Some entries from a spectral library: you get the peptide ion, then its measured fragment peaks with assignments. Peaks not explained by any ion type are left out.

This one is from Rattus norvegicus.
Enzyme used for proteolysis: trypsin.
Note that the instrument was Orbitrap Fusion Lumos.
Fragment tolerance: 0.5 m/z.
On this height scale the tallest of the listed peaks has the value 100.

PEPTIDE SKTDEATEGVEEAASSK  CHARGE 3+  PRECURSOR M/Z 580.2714
234.22 12 y2
321.26 52 y3
392.26 28 y4
439.45 12 y9 2+
460.32 12 b9 2+
463.35 23 y5
510.00 83 b10 2+
592.38 34 y6
593.41 13 y6 isotope
632.34 11 b6
674.59 43 b13 2+
710.06 77 b14 2+
721.46 100 y7
722.39 32 y7 isotope
753.60 28 b15 2+ or y15-H2O 2+
862.50 13 b8
877.56 20 y9
919.46 15 b9
1018.59 12 b10
Reliability: secure